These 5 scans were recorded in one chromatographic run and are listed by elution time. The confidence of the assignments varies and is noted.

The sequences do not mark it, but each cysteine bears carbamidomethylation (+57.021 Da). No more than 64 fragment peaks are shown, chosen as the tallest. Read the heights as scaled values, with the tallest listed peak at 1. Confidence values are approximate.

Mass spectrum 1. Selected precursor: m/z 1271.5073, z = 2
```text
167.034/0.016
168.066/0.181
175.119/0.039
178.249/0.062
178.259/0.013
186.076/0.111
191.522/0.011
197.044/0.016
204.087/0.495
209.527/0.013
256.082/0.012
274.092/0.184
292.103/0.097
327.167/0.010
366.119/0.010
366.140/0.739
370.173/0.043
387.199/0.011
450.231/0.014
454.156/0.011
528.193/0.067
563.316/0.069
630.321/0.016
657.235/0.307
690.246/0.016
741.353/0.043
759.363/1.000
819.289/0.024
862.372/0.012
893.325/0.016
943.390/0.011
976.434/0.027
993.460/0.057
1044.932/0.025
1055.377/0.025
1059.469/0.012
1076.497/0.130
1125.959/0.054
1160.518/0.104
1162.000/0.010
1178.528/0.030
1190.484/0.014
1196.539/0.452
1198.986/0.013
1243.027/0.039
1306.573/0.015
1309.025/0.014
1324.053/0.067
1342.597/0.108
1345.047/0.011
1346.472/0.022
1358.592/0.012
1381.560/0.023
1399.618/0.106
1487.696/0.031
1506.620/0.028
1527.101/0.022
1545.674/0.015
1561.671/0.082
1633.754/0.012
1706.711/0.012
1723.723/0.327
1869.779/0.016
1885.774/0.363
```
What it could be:
  NNSDISSTR with an N-glycan of about 1549 Da, composition not settled (high)
Measured neutral mass: 2541.000 Da
Fragment matches:
366.140: HexHexNAc oxonium
204.087: HexNAc oxonium
1196.539: Y1
1885.774: Y5
1723.723: Y4
657.235: HexHexNAcNeuAc oxonium
274.092: NeuAc-H2O oxonium
168.066: HexNAc-2H2O oxonium
186.076: HexNAc-H2O oxonium
1399.618: Y2
292.103: NeuAc oxonium
1561.671: Y3
563.316: y5
528.193: Hex2HexNAc oxonium
993.460: Y0
175.119: y1
450.231: y4
862.372: Y4++
943.390: Y5++

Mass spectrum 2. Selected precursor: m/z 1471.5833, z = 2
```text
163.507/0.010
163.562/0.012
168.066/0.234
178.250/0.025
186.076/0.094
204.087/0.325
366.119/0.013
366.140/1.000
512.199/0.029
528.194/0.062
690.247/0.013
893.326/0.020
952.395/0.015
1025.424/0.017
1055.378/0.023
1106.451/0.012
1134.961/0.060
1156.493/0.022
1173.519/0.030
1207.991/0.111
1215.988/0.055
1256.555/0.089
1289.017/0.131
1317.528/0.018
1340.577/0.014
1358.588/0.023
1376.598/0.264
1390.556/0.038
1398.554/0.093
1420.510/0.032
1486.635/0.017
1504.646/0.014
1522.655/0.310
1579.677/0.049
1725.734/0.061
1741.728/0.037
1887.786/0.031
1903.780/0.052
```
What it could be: no reliable match
Measured neutral mass: 2941.152 Da

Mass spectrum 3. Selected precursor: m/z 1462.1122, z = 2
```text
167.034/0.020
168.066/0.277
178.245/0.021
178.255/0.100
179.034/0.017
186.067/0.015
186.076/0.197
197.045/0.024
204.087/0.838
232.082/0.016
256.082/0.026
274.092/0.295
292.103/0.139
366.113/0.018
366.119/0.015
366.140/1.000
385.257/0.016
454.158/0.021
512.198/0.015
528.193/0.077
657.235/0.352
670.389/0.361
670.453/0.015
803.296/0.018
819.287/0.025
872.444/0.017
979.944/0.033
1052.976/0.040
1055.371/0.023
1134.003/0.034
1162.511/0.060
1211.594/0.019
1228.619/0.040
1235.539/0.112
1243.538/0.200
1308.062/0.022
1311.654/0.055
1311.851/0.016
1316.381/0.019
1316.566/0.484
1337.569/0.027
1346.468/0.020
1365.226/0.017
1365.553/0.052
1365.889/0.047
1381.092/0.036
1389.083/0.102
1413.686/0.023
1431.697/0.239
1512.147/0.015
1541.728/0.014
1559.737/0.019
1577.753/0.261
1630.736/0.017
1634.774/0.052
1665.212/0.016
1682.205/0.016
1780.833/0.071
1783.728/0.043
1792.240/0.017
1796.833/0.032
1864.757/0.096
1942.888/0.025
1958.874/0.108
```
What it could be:
  EN(HexNAc3Hex4Fuc1NeuAc1)ISDPTSPLR (high)
Calculated monoisotopic mass: 2922.2123 Da
Error: -0.8 ppm
Bond coverage: 3 of 10
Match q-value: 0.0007
Organism: Homo sapiens
Measured neutral mass: 2922.210 Da
Order not fixed by the main ion series: E1-I3, S4-D5, P6-S8, P9-R11
Fragment matches:
366.140: HexHexNAc oxonium
204.087: HexNAc oxonium
670.389: y6
657.235: HexHexNAcNeuAc oxonium
274.092: NeuAc-H2O oxonium
168.066: HexNAc-2H2O oxonium
1577.753: Y1+Fuc
1431.697: Y1
186.076: HexNAc-H2O oxonium
292.103: NeuAc oxonium
1958.874: Y4
528.193: Hex2HexNAc oxonium
1780.833: Y2+Fuc
1634.774: Y2
1228.619: Y0
979.944: Y4++
1796.833: Y3
872.444: y8
385.257: y3
512.198: HexHexNAcFuc oxonium

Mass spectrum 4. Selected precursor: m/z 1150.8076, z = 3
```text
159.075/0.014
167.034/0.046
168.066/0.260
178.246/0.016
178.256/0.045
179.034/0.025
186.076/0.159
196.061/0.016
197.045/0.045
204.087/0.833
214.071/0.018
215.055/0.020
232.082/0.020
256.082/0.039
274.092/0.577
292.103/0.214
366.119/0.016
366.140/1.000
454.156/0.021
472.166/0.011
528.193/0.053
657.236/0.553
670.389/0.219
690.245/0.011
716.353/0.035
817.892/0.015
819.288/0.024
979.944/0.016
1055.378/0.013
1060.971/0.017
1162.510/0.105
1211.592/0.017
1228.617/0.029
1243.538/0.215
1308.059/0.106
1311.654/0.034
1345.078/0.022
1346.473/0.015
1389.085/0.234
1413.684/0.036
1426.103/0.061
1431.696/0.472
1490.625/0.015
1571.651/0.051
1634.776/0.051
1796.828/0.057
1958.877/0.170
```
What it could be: none found
Measured neutral mass: 3449.401 Da

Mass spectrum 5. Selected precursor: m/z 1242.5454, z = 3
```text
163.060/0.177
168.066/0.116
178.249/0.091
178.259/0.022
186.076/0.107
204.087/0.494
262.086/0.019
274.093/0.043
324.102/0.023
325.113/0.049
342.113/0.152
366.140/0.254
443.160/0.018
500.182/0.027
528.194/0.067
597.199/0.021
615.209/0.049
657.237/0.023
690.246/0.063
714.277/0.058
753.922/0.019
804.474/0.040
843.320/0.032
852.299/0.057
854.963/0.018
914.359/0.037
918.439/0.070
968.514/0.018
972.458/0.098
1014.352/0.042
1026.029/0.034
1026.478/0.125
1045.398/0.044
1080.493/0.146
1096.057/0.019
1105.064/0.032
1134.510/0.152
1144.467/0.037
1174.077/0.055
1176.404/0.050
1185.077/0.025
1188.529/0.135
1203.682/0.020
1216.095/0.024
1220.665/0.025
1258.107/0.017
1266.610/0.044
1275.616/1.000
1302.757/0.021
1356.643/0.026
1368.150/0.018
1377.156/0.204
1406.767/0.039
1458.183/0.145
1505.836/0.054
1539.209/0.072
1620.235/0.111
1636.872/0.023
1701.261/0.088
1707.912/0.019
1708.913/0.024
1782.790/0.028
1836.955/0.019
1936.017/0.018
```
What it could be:
  LAGKPTHVNVSVVMAEVDGTCY, glycosylated (about 1378 Da of glycan, composition uncertain) (high)
Measured neutral mass: 3724.614 Da
Fragment matches:
1275.616: Y1++
204.087: HexNAc oxonium
366.140: HexHexNAc oxonium
1377.156: Y2++
342.113: y2
1080.493: Y5+++
1458.183: Y3++
1026.478: Y4+++
168.066: HexNAc-2H2O oxonium
1620.235: Y5++
186.076: HexNAc-H2O oxonium
972.458: Y3+++
1539.209: Y4++
918.439: Y2+++
528.194: Hex2HexNAc oxonium
714.277: y6
1174.077: Y0++
615.209: y5
1045.398: y9
804.474: b8
914.359: y8
1144.467: y10
843.320: y7
500.182: y4
324.102: y2-H2O
1302.757: b13
597.199: y5-H2O
1203.682: b12
262.086: TC internal
443.160: y3

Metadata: The analysed material came from Homo sapiens. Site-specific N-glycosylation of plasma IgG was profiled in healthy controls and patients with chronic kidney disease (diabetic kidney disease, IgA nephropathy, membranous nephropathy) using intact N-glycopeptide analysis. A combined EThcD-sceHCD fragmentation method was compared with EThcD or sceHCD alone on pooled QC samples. The peptides result from digestion with trypsin. Acquisition: HCD on Orbitrap Fusion Lumos.